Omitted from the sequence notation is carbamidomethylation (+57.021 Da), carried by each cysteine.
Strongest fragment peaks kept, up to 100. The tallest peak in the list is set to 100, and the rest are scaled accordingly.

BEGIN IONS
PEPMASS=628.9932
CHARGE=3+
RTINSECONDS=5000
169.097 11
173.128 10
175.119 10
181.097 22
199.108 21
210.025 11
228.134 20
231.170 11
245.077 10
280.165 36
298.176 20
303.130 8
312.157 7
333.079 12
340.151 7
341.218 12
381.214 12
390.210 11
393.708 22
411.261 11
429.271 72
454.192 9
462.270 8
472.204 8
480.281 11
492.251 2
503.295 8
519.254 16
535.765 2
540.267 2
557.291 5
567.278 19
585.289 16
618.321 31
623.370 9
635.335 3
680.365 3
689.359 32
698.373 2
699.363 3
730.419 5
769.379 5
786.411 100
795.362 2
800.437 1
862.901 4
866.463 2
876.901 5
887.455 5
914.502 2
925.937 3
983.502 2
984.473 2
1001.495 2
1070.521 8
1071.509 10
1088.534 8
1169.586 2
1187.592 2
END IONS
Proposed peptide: EDINLIVSNTPAVENTR, near certain
Molecular formula: C79H133N23O30
Precursor mass error: -0.6 ppm
Intensity explained: 62%
Backbone bonds with an ion: 13 of 16
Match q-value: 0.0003
Measured neutral mass: 1883.958 Da
Order not fixed by the main ion series: E1-D2, I3-N4, N15-T16
Peaks accounted for:
m/z 169.097: PA internal
m/z 175.119: y1
m/z 181.097: TP-H2O internal
m/z 199.108: TP internal
m/z 228.134: IN internal
m/z 245.077: b2
m/z 303.130: SNT internal
m/z 340.151: b3-H2O
m/z 341.218: INL internal
m/z 390.210: y3
m/z 393.708: y7^2
m/z 454.192: b4-H2O
m/z 472.204: b4
m/z 492.251: y9-H2O^2
m/z 519.254: y4
m/z 535.765: y10-H2O^2
m/z 557.291: a5
m/z 567.278: b5-H2O
m/z 585.289: b5
m/z 618.321: y5
m/z 680.365: b6-H2O
m/z 689.359: y6
m/z 698.373: b6
m/z 769.379: y7-NH3
m/z 786.411: y7
m/z 866.463: b8-H2O
m/z 887.455: y8
m/z 984.473: y9-NH3
m/z 1001.495: y9
m/z 1070.521: y10-H2O
m/z 1071.509: y10-NH3
m/z 1088.534: y10
m/z 1169.586: y11-H2O
m/z 1187.592: y11

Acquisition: Material from Salmo salar was analysed. Conditions of this sample: material: blood plasma. Digestion: trypsin. Run on Q Exactive.